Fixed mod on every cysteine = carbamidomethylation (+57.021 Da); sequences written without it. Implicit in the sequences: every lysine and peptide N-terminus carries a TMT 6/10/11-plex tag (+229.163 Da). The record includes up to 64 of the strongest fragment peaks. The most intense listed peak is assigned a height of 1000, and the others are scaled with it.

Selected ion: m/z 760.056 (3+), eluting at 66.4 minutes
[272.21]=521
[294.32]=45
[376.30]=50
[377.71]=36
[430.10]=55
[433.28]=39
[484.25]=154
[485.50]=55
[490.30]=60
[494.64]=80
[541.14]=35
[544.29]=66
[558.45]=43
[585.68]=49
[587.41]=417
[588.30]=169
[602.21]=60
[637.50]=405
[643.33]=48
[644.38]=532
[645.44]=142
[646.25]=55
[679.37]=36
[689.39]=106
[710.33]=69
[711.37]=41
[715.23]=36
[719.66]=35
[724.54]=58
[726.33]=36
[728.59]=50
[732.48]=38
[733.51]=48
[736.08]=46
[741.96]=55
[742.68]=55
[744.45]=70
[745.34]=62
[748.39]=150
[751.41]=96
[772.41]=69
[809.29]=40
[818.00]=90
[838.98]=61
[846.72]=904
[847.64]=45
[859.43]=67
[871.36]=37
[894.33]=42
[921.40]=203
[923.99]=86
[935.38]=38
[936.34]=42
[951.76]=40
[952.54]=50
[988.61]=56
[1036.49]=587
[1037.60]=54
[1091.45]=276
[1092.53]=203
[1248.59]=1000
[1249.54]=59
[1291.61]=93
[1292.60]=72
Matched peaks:
376.30,y1
433.28,y2
490.30,y3
494.64,y8²⁺
587.41,y4
588.30,y4+i
602.21,b3
637.50,b9-H2O²⁺
644.38,y5
645.44,y5+i
710.33,b10²⁺
772.41,y6
818.00,b12²⁺
838.98,y14²⁺
846.72,b13²⁺
859.43,y7
935.38,b5
1091.45,b7
1092.53,b7+i
1291.61,b9
1292.60,b9+i
Call: EDQWM(ox)GVTVQSQGPGGK 99%
Chemical formula: C92[13C]8H158N24[15N]2O32S | Share of listed intensity explained: 46% | Bond coverage: 11 of 16 | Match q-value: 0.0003 | Observed mass: 2277.146 Da | Order not shown by the fragments: E1-Q3, W4-M5, G6-V7, T8-V9

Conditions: The sample originates from Homo sapiens. Recorded for this sample: fraction: 18. The digesting enzyme was trypsin. The mass spectrometer used was Orbitrap Fusion Lumos, with CID as the fragmentation method. The fragment scans are low resolution (about ±0.5 m/z).